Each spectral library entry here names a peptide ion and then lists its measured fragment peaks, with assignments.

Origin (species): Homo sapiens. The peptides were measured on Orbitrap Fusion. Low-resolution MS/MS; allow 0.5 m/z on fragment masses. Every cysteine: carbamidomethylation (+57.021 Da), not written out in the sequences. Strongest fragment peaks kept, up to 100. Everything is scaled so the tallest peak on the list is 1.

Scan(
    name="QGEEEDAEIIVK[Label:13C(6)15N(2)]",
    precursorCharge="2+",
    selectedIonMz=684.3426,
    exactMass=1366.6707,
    ms2=[(130.1,0.208),(136.0,0.232),(137.1,0.636,"y1-H2O"),(141.1,0.136),(143.0,0.177),(147.1,0.140),(155.1,0.631,"y1"),(159.0,0.122),(167.1,0.142),(168.1,0.136),(169.1,0.299,"b2-NH3"),(185.1,0.603),(186.0,0.189,"b2"),(187.1,0.430),(188.1,0.116),(199.1,0.250),(201.1,0.170),(211.1,0.267),(212.1,0.112),(213.1,0.168),(215.1,0.301),(216.1,0.136),(226.2,0.110),(227.2,0.148),(228.1,1.000),(229.1,0.402),(230.1,0.159),(241.1,0.371),(242.1,0.119),(244.1,0.303),(254.2,0.553,"y2"),(259.0,0.197),(264.1,0.124),(270.1,0.175),(282.2,0.790),(283.2,0.190),(297.2,0.177,"b3-H2O"),(298.1,0.502,"b3-NH3"),(314.2,0.154),(315.1,0.216,"b3"),(316.1,0.260),(332.2,0.124),(341.2,0.125),(342.1,0.207),(352.1,0.117),(356.1,0.113),(367.3,0.437,"y3"),(393.2,0.183),(399.2,0.119),(409.1,0.139),(411.2,0.171),(412.3,0.203),(426.2,0.162,"b4-H2O"),(427.2,0.294,"b4-NH3"),(428.2,0.134),(429.2,0.309),(461.3,0.115),(480.4,0.298,"y4"),(555.0,0.109),(556.2,0.217,"b5-NH3"),(558.2,0.109),(609.4,0.152,"y5"),(639.4,0.112),(670.3,0.208,"b6-H2O"),(671.2,0.181),(674.6,0.129),(675.5,0.563,"p-H2O++"),(680.4,0.264,"y6"),(725.4,0.241),(726.3,0.295),(727.3,0.227),(742.3,0.137,"b7-NH3"),(795.4,0.376,"y7"),(796.5,0.195,"y7 M+1"),(870.2,0.554),(871.3,0.270),(903.4,0.109),(904.5,0.142),(905.4,0.173),(906.5,0.131),(924.5,0.331,"y8"),(925.4,0.209,"y8 M+1"),(937.4,0.212),(938.4,0.539),(939.4,0.618),(940.4,0.226),(983.4,0.437,"b9-H2O"),(984.3,0.299),(1024.5,0.109),(1025.4,0.391),(1026.5,0.648),(1027.4,0.208),(1053.5,0.213,"y9"),(1054.5,0.169,"y9 M+1"),(1096.4,0.182,"b10-H2O"),(1097.5,0.134),(1138.5,0.339),(1139.5,0.738),(1140.5,0.286),(1141.5,0.208)]
)
Reliability: very strong, 99%

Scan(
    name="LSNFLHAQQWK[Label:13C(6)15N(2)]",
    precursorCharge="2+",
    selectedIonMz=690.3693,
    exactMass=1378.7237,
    ms2=[(120.2,0.099,"immonium F"),(129.1,0.230),(136.0,0.159),(137.1,0.490,"y1-H2O"),(143.1,0.112),(155.1,0.452,"y1"),(157.1,0.215),(159.0,0.504,"immonium W"),(171.1,0.103),(173.1,0.175,"a2"),(183.1,0.085,"b2-H2O"),(185.1,0.799),(186.1,0.133),(187.1,0.085),(201.1,0.289,"b2"),(202.1,0.178),(209.1,0.115),(213.1,0.240),(215.1,0.101),(217.1,0.135),(226.1,0.125),(234.1,0.219),(243.1,0.173),(251.2,0.113),(256.1,0.120),(284.1,0.177),(296.2,0.097),(297.1,0.120,"b3-H2O"),(313.2,0.085),(314.2,0.616),(315.2,0.299,"b3"),(316.1,0.090),(323.2,0.087,"y2-H2O"),(324.1,0.094),(328.1,0.087),(337.2,0.108),(341.2,0.271,"y2"),(349.1,0.173),(352.1,0.085),(372.2,0.126),(399.3,0.126),(403.3,0.178,"y6++"),(412.3,0.092),(417.2,0.092),(427.2,0.146),(434.2,0.202,"a4"),(441.2,0.098),(445.2,0.132,"b4-NH3"),(447.2,0.127),(451.2,0.126,"y3-H2O"),(452.2,0.137,"y3-NH3"),(459.5,0.099),(462.2,0.172,"b4"),(465.2,0.194),(469.2,0.150,"y3"),(511.3,0.109),(570.3,0.168),(571.2,0.092),(579.2,0.112),(580.3,0.146,"y4-NH3"),(582.2,0.096),(597.3,0.157,"y4"),(598.3,0.122),(599.3,0.113),(625.5,0.116),(633.5,0.106),(634.4,0.162),(651.3,0.165),(668.3,0.490,"y5"),(669.3,0.352),(670.4,0.142),(681.3,0.086,"p-H2O++"),(684.4,0.110),(712.4,0.104,"b6"),(726.3,0.130),(735.3,0.088),(783.4,0.141,"b7"),(788.4,0.090,"y6-NH3"),(800.3,0.094),(805.4,0.549,"y6"),(806.4,0.289,"y6 M+1"),(807.3,0.092),(822.3,0.213),(823.4,1.000),(824.4,0.324),(897.4,0.368),(898.5,0.258),(911.4,0.138,"b8"),(912.4,0.100,"b8 M+1"),(918.4,0.230,"y7"),(919.5,0.196),(928.5,0.104),(929.5,0.089),(954.4,0.171),(955.4,0.086),(1039.5,0.124,"b9"),(1065.5,0.122,"y8"),(1066.5,0.101,"y8 M+1"),(1067.5,0.096),(1140.5,0.157)]
)
Reliability: very strong, 99%

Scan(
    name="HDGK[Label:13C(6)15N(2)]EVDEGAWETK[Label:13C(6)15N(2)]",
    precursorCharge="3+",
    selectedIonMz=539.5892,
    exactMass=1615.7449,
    ms2=[(136.1,0.276),(137.1,1.000,"y1-H2O"),(155.1,0.414,"y1"),(159.0,0.667,"immonium W"),(181.1,0.133),(183.1,0.090),(185.1,0.117),(187.0,0.151),(194.1,0.088),(199.1,0.305),(200.1,0.127),(201.1,0.149),(215.1,0.096),(227.1,0.197),(228.1,0.113),(238.2,0.209,"y2-H2O"),(248.1,0.081),(249.1,0.260),(253.1,0.476,"b2"),(256.2,0.831,"y2"),(258.1,0.126),(270.1,0.134),(274.2,0.151),(279.2,0.382),(288.2,0.368,"b5++"),(292.1,0.102),(299.1,0.121),(302.1,0.108),(310.1,0.110,"b3"),(314.8,0.152),(316.1,0.157),(323.7,0.691),(328.2,0.211),(336.8,0.098),(337.7,0.251,"b6++"),(367.1,0.308,"y3-H2O"),(369.3,0.089),(372.2,0.109),(373.0,0.128),(381.3,0.161),(385.2,0.196,"y3"),(386.1,0.109),(395.0,0.188),(398.2,0.078),(399.2,0.093),(401.5,0.083),(408.3,0.103),(420.2,0.127),(428.2,0.096,"b4-H2O"),(438.2,0.179),(444.2,0.080),(446.1,0.218,"b4"),(457.3,0.396),(479.4,0.078,"b9-H2O++"),(488.6,0.079,"b9++"),(491.2,0.104),(500.5,0.082),(509.5,0.162),(512.3,0.092),(534.2,0.079),(537.3,0.118),(545.3,0.114),(546.4,0.161),(547.4,0.094),(557.2,0.365,"b5-H2O"),(558.4,0.137,"b5-H2O M+1"),(559.1,0.089),(565.3,0.091),(571.2,0.312,"y4"),(572.3,0.092,"y4 M+1"),(573.2,0.080),(575.3,0.144,"b5"),(576.2,0.078),(603.1,0.157),(642.2,0.131,"y5"),(650.3,0.078),(652.3,0.082),(658.5,0.173),(659.4,0.151),(660.5,0.082),(673.3,0.122),(674.3,0.182,"b6"),(686.3,0.089),(699.3,0.420,"y6"),(700.3,0.153,"y6 M+1"),(737.4,0.117),(740.6,0.092),(789.4,0.101,"b7"),(802.3,0.229),(803.4,0.084),(810.3,0.151),(828.4,0.256,"y7"),(829.3,0.127,"y7 M+1"),(903.4,0.078),(943.4,0.377,"y8"),(944.4,0.183,"y8 M+1"),(1018.4,0.079,"a10"),(1042.5,0.083,"y9"),(1046.5,0.134,"b10"),(1047.4,0.116)]
)
Reliability: very strong, 99%

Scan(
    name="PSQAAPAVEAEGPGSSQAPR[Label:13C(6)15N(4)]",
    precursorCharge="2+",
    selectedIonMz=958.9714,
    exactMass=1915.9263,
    ms2=[(185.1,0.097,"b2 or y1"),(243.1,0.058),(282.2,0.074,"y2"),(295.1,0.134,"b3-H2O"),(300.1,0.053),(313.1,0.176,"b3"),(331.1,0.068),(339.1,0.056),(356.2,0.060,"a4"),(368.0,0.060),(369.1,0.056),(379.1,0.077),(384.2,0.247,"b4"),(385.1,0.098),(392.0,0.059),(397.2,0.102),(404.2,0.061),(411.2,0.084),(415.2,0.084),(418.2,0.104),(427.2,0.180,"a5"),(429.2,0.069),(436.9,0.063),(438.1,0.058),(455.2,0.186,"b5"),(456.2,0.058,"b5 M+1"),(514.3,0.071),(517.3,0.051),(520.4,0.055),(524.2,0.052,"a6"),(525.1,0.087),(544.2,0.058),(562.2,0.060),(566.3,0.054),(576.3,0.055),(581.2,0.102),(594.2,0.093),(601.3,0.053),(611.2,0.083),(619.3,0.055),(629.3,0.072),(673.2,0.063),(707.3,0.062),(722.4,0.072,"b8"),(724.3,0.066),(732.3,0.054),(765.8,0.052),(768.1,0.062),(787.2,0.065),(809.4,0.079,"y8"),(812.4,0.081),(813.4,0.067),(822.4,0.068),(828.1,0.065),(837.1,0.197),(838.1,0.060),(841.3,0.063),(849.6,0.059),(857.4,0.053),(866.4,0.235,"y9"),(867.4,0.105,"y9 M+1"),(923.3,0.061),(924.4,0.069),(929.4,0.064),(930.3,0.061),(940.5,0.125),(941.4,0.362),(942.4,0.396),(943.4,0.062),(988.4,0.060),(995.4,0.123,"y10"),(997.5,0.064),(1066.5,0.182,"y11"),(1080.5,0.062),(1131.5,0.155),(1132.4,0.146),(1133.4,0.058),(1155.5,0.094),(1156.5,0.079),(1171.6,0.061),(1172.5,0.062),(1173.5,0.053),(1177.5,0.058),(1195.5,0.216,"y12"),(1196.5,0.096,"y12 M+1"),(1200.5,0.053),(1201.5,0.055),(1202.7,0.100),(1203.5,0.098),(1204.5,0.054),(1294.6,0.087,"y13"),(1365.6,0.059,"y14"),(1444.7,0.062,"y15-H2O"),(1461.6,0.070),(1462.6,1.000,"y15"),(1463.6,0.612,"y15 M+1"),(1533.7,0.136,"y16"),(1534.7,0.080,"y16 M+1"),(1604.7,0.066,"y17"),(1605.7,0.054,"y17 M+1")]
)
Reliability: very strong, 99%

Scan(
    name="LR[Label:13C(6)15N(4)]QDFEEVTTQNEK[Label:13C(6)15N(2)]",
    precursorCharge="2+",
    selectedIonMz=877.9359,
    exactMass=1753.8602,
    ms2=[(155.1,0.532,"y1"),(175.1,0.115),(185.0,0.109),(226.1,0.176),(230.1,0.165),(243.1,0.140),(244.1,0.194),(248.1,0.122),(263.1,0.266,"b2-NH3"),(266.1,0.449,"y2-H2O"),(280.2,0.201,"b2"),(284.1,0.452,"y2"),(303.2,0.186),(363.2,0.124),(381.1,0.380,"y3-NH3"),(398.2,0.773,"y3"),(399.2,0.107,"y3 M+1"),(400.2,0.107),(408.3,0.108,"b3"),(445.2,0.115),(464.5,0.206),(474.2,0.118),(491.2,0.138),(492.2,0.194),(505.3,0.121,"b4-H2O"),(508.2,0.195,"y4-H2O"),(509.2,0.400,"y4-NH3"),(514.4,0.150),(523.3,0.709,"b4"),(524.3,0.189,"b4 M+1"),(526.2,0.234,"y4"),(556.4,0.107),(564.9,0.230,"b9++"),(574.3,0.102),(606.3,0.234),(627.3,0.357,"y5"),(628.2,0.136,"y5 M+1"),(670.4,0.196),(711.3,0.104,"y6-NH3"),(728.4,0.507,"y6"),(729.4,0.147,"y6 M+1"),(771.4,0.111,"a6"),(799.4,0.400,"b6"),(800.5,0.250,"b6 M+1"),(801.4,0.141),(814.6,0.122),(827.4,0.226,"y7"),(829.6,0.184),(860.6,0.271),(869.2,0.717,"p-H2O++"),(870.1,0.695),(900.4,0.169,"a7"),(901.5,0.102),(928.4,1.000,"b7"),(929.4,0.680,"b7 M+1"),(930.4,0.155),(956.4,0.110,"y8"),(999.5,0.284,"a8"),(1000.5,0.222),(1027.4,0.836,"b8"),(1028.4,0.643,"b8 M+1"),(1029.4,0.197),(1084.4,0.220),(1085.5,0.240,"y9"),(1086.5,0.119,"y9 M+1"),(1100.5,0.232,"a9"),(1101.5,0.165),(1110.4,0.249,"b9-H2O"),(1111.4,0.247),(1128.5,0.496,"b9"),(1129.5,0.495),(1130.4,0.167),(1157.5,0.144),(1185.5,0.184),(1186.5,0.207),(1201.6,0.334),(1202.5,0.154),(1211.5,0.244,"b10-H2O"),(1212.5,0.265,"b10-NH3"),(1216.5,0.107),(1229.5,0.372,"b10"),(1230.5,0.293,"b10 M+1"),(1231.5,0.123),(1232.4,0.178,"y10"),(1233.5,0.158,"y10 M+1"),(1329.6,0.294,"y11-H2O or a11"),(1330.6,0.305,"y11-NH3"),(1331.6,0.113,"y11-NH3 M+1"),(1357.6,0.456,"b11"),(1358.6,0.402,"b11 M+1"),(1359.6,0.183),(1443.6,0.103),(1471.6,0.272,"b12"),(1472.6,0.273,"b12 M+1"),(1473.6,0.149),(1572.6,0.117),(1573.6,0.126),(1600.6,0.124,"b13"),(1601.6,0.234),(1602.6,0.147)]
)
Reliability: very strong, 99%